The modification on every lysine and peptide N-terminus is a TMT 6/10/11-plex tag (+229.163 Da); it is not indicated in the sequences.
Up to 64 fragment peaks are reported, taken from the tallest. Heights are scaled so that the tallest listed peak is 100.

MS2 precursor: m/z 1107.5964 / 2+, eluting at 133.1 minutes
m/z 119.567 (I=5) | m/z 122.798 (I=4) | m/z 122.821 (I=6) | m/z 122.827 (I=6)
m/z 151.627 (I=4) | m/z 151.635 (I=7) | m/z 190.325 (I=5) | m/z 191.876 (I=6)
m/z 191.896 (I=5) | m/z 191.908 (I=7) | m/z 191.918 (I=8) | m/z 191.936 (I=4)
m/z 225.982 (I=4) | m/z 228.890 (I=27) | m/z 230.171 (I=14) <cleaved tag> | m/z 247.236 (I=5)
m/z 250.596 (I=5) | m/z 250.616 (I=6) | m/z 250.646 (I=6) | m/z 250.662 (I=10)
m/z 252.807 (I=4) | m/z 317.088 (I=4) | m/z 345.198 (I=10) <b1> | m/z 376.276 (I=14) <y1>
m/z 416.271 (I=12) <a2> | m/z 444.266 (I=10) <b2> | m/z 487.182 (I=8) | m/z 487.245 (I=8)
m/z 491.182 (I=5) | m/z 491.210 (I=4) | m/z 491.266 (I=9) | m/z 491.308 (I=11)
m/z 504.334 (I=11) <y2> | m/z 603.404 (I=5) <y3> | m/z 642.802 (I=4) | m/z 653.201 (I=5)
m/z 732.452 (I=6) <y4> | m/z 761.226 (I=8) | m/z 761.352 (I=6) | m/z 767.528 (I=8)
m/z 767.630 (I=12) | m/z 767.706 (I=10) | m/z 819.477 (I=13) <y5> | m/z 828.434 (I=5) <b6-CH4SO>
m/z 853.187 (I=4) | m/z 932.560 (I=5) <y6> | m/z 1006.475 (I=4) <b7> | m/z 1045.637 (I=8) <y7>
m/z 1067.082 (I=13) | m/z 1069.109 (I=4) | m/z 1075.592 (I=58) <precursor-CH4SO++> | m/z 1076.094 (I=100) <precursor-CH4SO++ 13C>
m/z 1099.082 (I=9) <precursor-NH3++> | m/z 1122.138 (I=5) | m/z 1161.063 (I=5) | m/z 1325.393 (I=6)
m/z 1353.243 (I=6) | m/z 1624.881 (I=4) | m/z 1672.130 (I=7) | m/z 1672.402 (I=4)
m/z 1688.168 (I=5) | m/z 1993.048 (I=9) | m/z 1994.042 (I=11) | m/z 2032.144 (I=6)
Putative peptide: DVM(ox)ATENYLLSEVQK
Probability: 0.99
PTMs: oxidation on M3 | Formula: C91[13C]8H162N20[15N]2O32S | Calculated mass: 2213.1655 Da | Precursor mass error: +5.7 ppm | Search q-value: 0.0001 | Precursor neutral mass: 2213.178 Da | Order not fixed by the main ion series: M3-N7

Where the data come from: The biological material was derived from Lacticaseibacillus rhamnosus. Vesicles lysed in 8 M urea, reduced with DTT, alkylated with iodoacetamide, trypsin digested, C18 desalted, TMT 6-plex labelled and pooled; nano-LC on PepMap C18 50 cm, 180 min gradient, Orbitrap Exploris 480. Experimental condition: strain: BS-Pro-8 (KCTC 15876BP); material: bacterial vesicles (extracellular vesicles and cell-derived vesicles, pooled); method: TMT 6-plex, nano-LC C18, Orbitrap Exploris 480; tmt channels: extracellular vesicles and cell-derived vesicles. The protein sample was treated with trypsin for digestion. Method used for fragmentation: HCD.